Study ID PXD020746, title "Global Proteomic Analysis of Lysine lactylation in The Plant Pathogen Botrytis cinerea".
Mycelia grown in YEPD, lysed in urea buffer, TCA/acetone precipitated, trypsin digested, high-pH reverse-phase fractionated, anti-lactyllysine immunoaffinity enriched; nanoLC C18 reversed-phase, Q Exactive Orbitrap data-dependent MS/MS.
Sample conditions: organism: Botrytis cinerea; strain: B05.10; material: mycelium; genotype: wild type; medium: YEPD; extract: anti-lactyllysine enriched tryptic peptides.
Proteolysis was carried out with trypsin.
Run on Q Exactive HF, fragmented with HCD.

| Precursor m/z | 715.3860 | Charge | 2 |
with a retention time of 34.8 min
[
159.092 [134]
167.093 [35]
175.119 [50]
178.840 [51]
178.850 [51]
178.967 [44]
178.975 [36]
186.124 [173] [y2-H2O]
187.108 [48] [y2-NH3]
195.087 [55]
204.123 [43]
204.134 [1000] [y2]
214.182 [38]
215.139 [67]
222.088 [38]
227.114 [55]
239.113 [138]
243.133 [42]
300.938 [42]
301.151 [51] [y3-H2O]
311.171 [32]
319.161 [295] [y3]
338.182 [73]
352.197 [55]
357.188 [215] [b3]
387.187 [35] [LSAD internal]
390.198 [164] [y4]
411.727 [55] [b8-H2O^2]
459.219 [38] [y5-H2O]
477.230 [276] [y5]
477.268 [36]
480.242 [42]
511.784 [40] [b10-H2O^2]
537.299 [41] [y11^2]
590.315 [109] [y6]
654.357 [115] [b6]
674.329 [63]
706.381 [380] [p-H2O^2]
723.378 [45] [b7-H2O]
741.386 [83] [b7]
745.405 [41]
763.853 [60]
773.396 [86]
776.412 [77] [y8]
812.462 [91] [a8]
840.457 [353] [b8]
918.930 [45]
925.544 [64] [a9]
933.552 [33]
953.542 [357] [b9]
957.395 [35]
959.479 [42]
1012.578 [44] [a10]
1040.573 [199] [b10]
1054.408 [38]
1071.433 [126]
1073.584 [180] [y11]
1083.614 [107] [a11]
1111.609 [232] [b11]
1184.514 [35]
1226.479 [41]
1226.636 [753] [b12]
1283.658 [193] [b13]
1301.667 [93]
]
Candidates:
1. (+42.01)-ASRPTVSVLSADGK: 0.99
Modified residues: acetylation on the N-terminus
Molecular formula: C60H104N18O22
Precursor mass error: +0.1 ppm
Intensity explained: 75%
Bonds covered: 9 of 13
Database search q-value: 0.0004
Neutral mass: 1428.757 Da